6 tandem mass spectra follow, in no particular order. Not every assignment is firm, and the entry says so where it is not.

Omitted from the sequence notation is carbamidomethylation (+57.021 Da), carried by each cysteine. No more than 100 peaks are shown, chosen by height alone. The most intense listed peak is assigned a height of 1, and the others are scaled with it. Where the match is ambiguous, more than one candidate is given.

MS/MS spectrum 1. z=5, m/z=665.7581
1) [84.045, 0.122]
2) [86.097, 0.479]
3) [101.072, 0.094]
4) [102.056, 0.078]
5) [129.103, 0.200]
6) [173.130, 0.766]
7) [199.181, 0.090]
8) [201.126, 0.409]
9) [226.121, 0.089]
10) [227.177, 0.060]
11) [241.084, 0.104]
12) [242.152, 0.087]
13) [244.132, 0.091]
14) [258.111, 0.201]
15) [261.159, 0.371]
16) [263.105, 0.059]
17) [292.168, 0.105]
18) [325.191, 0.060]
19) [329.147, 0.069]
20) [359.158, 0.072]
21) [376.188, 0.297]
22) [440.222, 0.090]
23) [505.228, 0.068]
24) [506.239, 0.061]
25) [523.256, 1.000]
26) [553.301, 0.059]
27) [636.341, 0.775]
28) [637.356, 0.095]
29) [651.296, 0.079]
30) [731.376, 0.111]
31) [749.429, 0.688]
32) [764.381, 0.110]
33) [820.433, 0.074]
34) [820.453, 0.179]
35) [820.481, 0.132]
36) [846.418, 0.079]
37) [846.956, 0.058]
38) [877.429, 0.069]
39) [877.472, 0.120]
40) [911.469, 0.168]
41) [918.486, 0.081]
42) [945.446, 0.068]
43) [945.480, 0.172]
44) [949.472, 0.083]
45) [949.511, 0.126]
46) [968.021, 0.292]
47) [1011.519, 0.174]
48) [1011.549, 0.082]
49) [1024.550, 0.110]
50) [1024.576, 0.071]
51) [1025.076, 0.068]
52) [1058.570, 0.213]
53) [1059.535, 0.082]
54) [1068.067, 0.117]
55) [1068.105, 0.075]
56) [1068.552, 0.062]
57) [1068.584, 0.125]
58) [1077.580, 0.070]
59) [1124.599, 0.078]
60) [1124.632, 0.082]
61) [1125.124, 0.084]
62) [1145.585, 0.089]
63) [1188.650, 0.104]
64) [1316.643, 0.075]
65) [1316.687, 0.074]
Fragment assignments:
mz,ion
261.159,y(2)
376.188,y(3)
523.256,y(4)
636.341,y(5)
749.429,y(6)
820.453,y(7)
949.511,y(8)
1077.580,y(9)
201.126,b(2)
1145.585,b(10)
1011.519,b(17)++
1068.067,b(18)++
1124.599,b(19)++
1188.650,b(20)++
129.103,y(1)-H2O
244.132,y(2)-NH3
359.158,y(3)-NH3
506.239,y(4)-NH3
1059.535,y(9)-H2O
173.130,a(2)
199.181,int(LL-CO)
227.177,int(LL)
242.152,int(QL)
258.111,int(EQ)
263.105,int(FD)
292.168,int(YK)
325.191,int(PNL)
329.147,int(QEA)
553.301,int(PNLDL)
84.045,immonium E-H2O
86.097,immonium L/I
101.072,immonium Q
102.056,immonium E
Peptide: SIVDYKPNLDLLEQQHQLIQEALIFDNK - 90%
Modifications: none; Theoretical neutral mass: 3323.7402 Da; Precursor error: +4.2 ppm; Backbone bonds with an ion: 12 of 27

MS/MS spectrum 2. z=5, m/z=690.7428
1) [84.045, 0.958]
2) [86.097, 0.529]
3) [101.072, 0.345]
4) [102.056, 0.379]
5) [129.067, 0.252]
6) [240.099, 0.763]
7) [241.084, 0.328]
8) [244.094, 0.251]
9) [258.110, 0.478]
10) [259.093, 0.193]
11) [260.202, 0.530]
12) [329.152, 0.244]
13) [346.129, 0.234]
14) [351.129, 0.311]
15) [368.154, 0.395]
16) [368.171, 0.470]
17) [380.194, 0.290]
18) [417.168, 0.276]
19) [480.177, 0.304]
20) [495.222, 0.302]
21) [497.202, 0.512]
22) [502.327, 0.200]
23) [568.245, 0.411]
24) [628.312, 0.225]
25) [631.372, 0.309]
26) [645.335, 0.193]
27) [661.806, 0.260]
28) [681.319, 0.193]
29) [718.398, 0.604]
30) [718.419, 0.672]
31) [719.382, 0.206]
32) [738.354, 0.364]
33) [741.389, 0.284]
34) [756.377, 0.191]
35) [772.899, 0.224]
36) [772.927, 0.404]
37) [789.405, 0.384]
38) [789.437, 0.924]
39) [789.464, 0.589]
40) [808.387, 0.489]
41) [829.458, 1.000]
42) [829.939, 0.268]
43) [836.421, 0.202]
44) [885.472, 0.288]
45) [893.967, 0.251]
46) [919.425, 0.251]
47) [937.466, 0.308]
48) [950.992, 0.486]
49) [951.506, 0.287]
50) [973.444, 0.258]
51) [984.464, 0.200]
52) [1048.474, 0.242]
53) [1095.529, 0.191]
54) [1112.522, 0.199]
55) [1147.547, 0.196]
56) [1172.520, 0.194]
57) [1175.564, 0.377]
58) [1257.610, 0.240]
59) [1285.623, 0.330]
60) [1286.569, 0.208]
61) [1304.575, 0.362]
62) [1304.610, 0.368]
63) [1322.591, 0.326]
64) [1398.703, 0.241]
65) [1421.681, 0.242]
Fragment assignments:
mz,ion
260.202,y(2)
502.327,y(4)
631.372,y(5)
718.398,y(6)
789.437,y(7)
772.899,y(13)++
829.458,y(14)++
893.967,y(15)++
950.992,y(16)++
258.110,b(2)
1322.591,b(11)
661.806,b(11)++
1421.681,b(12)
885.472,y(15)-NH3++
240.099,b(2)-H2O
241.084,b(2)-NH3
368.154,b(3)-H2O
497.202,b(4)-H2O
568.245,b(5)-H2O
681.319,b(6)-H2O
1304.575,b(11)-H2O
102.056,a(1)
346.129,int(SEE)
380.194,int(IEH)
495.222,int(EHID)
84.045,immonium E-H2O
86.097,immonium L/I
101.072,immonium Q
Peptide: EQQEAIEHIDEVQNEIDRLNEQASEEILK - 90%
Modifications: none; Theoretical neutral mass: 3448.6594 Da; Precursor error: +5.3 ppm; Backbone bonds with an ion: 12 of 28

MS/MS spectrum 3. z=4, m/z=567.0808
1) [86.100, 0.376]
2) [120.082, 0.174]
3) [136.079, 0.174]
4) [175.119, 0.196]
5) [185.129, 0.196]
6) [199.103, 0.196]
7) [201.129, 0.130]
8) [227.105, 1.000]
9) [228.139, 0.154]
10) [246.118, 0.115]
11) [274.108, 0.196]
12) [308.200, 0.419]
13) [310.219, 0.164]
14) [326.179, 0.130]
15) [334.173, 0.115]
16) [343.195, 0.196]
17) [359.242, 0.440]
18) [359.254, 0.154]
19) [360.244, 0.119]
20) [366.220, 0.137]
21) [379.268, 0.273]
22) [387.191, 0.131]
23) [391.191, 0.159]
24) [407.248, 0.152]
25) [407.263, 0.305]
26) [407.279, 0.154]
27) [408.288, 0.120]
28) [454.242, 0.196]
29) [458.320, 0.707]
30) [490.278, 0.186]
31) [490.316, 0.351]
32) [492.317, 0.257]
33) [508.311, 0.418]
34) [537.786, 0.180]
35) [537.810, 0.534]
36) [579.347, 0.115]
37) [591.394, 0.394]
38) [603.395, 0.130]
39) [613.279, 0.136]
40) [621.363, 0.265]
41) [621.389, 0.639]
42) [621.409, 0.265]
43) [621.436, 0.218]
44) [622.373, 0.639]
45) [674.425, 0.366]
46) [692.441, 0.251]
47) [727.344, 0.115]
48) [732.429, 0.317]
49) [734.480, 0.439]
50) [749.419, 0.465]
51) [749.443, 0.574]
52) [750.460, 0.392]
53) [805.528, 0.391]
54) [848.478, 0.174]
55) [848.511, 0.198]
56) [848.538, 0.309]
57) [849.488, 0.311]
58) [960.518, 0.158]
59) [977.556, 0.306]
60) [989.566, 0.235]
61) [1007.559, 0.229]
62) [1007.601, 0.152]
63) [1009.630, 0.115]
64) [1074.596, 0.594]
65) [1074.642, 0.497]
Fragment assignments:
mz,ion
175.119,y(1)
359.242,y(3)
621.363,y(5)
749.419,y(6)
848.511,y(7)
977.556,y(8)
1074.596,y(9)
537.810,y(9)++
185.129,b(2)
492.317,b(5)
591.394,b(6)
692.441,b(7)
805.528,b(8)
960.518,y(8)-NH3
674.425,b(7)-H2O
308.200,int(PPL)
387.191,int(LSGE)
508.311,int(PPLVT)
86.100,immonium L/I
136.079,immonium Y
360.244,y(3) iso1
Peptide: LAPPLVTLLSGEPEVQYVALR - 99%
Modifications: none; Theoretical neutral mass: 2264.2780 Da; Precursor error: +7.1 ppm; Backbone bonds with an ion: 12 of 20

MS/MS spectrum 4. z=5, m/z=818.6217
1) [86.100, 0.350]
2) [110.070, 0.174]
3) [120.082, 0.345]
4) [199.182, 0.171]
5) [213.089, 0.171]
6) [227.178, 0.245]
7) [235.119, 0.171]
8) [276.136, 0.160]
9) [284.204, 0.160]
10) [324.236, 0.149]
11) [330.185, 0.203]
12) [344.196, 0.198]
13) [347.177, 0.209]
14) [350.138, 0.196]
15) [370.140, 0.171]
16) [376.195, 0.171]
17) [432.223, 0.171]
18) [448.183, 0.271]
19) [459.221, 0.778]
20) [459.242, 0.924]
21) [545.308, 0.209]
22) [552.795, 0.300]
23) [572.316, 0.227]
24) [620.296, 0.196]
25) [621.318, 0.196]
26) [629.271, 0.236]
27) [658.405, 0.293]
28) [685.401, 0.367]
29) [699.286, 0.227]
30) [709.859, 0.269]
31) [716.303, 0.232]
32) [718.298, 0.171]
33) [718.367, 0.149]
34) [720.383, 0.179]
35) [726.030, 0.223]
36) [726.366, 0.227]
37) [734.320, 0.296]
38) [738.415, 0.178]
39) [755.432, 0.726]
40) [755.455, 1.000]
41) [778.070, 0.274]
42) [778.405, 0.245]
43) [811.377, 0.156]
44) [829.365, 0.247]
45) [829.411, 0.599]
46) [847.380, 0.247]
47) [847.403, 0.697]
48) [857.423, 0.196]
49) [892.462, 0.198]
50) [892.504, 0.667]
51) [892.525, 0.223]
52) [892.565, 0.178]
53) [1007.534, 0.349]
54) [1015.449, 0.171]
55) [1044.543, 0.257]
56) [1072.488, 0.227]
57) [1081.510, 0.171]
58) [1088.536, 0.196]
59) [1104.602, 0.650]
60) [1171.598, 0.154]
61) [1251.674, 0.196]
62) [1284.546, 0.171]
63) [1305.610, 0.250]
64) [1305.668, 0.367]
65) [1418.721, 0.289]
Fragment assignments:
mz,ion
432.223,y(3)
545.308,y(4)
658.405,y(5)
755.432,y(6)
892.504,y(7)
1007.534,y(8)
1104.602,y(9)
552.795,y(9)++
1251.674,y(10)
1088.536,y(19)++
726.030,y(19)+++
347.177,b(3)
734.320,b(7)
847.403,b(8)
1305.610,b(12)
1418.721,b(13)
1305.668,b(36)+++
738.415,y(6)-NH3
629.271,b(6)-H2O
716.303,b(7)-H2O
448.183,int(FQGD)
572.316,int(PVFDL)
685.401,int(PVFDLL)
86.100,immonium L/I
110.070,immonium H
120.082,immonium F
726.366,y(19)+++ iso1
Peptide: QAFQGDSIPVFDLLILGVGPDGHTCSLFPDHPLLQER - 90%
Modifications: only the fixed ones; Theoretical neutral mass: 4088.0466 Da; Precursor error: +6.2 ppm; Backbone bonds with an ion: 15 of 36

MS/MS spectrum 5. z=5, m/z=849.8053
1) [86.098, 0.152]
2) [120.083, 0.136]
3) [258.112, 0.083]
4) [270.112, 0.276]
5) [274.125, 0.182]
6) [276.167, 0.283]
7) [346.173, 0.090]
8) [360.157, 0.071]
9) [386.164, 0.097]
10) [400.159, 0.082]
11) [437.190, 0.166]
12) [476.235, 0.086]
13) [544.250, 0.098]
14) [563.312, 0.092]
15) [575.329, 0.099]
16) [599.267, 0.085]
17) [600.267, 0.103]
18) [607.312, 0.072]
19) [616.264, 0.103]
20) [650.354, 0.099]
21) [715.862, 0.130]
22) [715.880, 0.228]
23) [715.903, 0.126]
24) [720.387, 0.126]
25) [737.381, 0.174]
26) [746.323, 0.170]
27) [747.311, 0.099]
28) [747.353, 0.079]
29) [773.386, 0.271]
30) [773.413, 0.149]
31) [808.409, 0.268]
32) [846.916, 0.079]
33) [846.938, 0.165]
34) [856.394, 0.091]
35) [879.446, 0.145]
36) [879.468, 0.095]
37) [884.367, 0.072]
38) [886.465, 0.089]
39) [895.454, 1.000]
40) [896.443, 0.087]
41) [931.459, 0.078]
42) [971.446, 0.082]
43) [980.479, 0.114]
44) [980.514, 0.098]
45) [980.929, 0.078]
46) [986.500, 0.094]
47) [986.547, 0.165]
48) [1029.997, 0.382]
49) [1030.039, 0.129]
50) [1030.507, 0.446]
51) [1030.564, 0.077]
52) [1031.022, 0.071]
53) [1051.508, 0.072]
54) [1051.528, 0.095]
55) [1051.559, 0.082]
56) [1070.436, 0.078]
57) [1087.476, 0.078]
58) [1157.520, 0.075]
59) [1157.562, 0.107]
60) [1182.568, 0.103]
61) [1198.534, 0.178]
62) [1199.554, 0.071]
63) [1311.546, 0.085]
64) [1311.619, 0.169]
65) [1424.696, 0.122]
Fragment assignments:
mz,ion
276.167,y(2)
986.547,y(9)
715.880,y(13)++
773.386,y(14)++
846.916,y(15)++
895.454,y(16)++
1029.997,y(19)++
360.157,b(4)
616.264,b(7)
980.929,b(17)++
563.312,y(10)-NH3++
746.323,b(8)-NH3
270.112,int(PGD)
747.311,int(PQCVFD)
86.098,immonium L/I
120.083,immonium F
1030.507,y(19)++ iso1
Peptide: SNTGGQAFPQCVFDHWQILPGDPFDNSSRPSQVVAETR - 60%

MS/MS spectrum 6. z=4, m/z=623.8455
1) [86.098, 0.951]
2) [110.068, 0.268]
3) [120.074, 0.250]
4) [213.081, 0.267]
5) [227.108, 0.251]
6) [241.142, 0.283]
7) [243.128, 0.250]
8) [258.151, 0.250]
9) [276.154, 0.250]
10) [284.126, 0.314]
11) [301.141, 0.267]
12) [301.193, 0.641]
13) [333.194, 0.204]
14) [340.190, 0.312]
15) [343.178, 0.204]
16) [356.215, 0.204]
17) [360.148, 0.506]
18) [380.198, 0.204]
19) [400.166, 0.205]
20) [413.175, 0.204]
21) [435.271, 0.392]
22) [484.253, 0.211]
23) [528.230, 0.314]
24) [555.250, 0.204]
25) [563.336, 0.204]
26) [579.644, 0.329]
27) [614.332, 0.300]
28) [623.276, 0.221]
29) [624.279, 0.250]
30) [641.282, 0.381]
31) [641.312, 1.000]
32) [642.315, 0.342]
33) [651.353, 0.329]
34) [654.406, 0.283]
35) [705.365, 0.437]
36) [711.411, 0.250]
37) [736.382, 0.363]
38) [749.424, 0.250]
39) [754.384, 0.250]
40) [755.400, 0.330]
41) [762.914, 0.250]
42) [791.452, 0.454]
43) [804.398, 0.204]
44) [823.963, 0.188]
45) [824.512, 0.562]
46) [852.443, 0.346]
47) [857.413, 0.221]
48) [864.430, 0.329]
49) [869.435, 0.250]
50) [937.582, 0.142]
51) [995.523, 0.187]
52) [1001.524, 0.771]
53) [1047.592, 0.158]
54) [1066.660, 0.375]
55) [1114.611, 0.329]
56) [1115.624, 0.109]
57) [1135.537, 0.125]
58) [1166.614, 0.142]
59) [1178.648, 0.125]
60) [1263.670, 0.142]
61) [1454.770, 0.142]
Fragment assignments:
mz,ion
435.271,y(3)
791.452,y(6)
1166.614,y(9)
1263.670,y(10)
654.406,b(6)
711.411,b(7)
356.215,b(7)++
824.512,b(8)
937.582,b(9)
1001.524,y(8)-H2O
705.365,y(11)-NH3++
86.098,immonium L/I
Peptide: VRVPTTGIIEYPFDLENIIFR - 90%
Modifications: none; Theoretical neutral mass: 2491.3475 Da; Precursor error: +2.2 ppm; Backbone bonds with an ion: 8 of 20

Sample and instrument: Species sampled: Homo sapiens. Protease used: trypsin. Instrument for these spectra: TripleTOF 5600.